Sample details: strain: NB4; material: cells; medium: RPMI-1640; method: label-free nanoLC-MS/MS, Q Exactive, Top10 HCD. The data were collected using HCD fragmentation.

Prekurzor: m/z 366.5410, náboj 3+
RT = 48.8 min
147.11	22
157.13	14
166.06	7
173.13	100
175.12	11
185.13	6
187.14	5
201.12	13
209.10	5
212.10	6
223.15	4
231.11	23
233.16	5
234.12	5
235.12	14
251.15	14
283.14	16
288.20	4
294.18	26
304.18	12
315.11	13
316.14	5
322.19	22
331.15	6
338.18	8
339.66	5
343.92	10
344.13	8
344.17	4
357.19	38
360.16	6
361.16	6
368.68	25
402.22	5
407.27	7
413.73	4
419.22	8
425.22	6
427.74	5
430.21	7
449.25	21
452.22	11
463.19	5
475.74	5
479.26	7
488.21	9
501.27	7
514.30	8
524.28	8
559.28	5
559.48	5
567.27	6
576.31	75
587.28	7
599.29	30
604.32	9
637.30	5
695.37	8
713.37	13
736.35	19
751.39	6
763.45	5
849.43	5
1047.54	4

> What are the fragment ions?
mz,ion
147.11,y1
157.13,LA-CO internal
173.13,a2
185.13,LA internal
201.12,b2
212.10,PN internal
223.15,LH-CO internal
235.12,HP internal
251.15,LH internal
283.14,PNA internal
294.18,y2
322.19,ALH internal
357.19,y6^2
413.73,y7^2
430.21,PNAF internal
449.25,y8^2
479.26,y4
559.28,y5-NH3
576.31,y5
713.37,y6

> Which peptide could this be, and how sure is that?
SLALHPNAFK
Confidence in the match: 99%
Alternatives: n/a

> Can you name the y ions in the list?
y1, y2, y4, y5, y6, y7 and y8.

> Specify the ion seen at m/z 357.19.
That peak, m/z 357.19, is y6^2: the last 6 residues (HPNAFK), charge 2+.

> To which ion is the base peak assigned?
The signal at m/z 173.13 corresponds to a2, namely the first 2 residues (SL), charge 1+, minus CO.

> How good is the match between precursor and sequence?
Theoretical m/z 366.5416; mass error -1.6 ppm.